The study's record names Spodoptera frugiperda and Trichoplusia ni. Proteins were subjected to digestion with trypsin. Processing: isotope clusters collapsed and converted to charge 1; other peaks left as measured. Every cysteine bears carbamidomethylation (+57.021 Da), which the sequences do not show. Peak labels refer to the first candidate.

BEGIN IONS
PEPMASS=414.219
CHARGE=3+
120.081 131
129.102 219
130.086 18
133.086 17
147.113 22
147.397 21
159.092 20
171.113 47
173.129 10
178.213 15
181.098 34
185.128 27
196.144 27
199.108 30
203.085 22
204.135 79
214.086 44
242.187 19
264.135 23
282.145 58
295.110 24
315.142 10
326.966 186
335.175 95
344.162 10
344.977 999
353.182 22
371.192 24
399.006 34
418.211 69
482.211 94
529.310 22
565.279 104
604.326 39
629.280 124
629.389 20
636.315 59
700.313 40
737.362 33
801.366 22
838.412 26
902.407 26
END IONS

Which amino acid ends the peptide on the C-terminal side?
Lysine, K.

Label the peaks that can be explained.
mz,ion
147.113,y1
204.135,y2
335.175,y3
482.211,y4
629.280,y5
315.142,y5^2
700.313,y6
801.366,y7
902.407,y8
242.187,b2
129.102,y1-H2O
130.086,y1-NH3
418.211,y4-CH4SO
565.279,y5-CH4SO
636.315,y6-CH4SO
737.362,y7-CH4SO
838.412,y8-CH4SO
371.192,int(PTTA)
120.081,immonium F

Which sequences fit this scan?
LKPTTAFM(ox)MGK
Certainty: 98%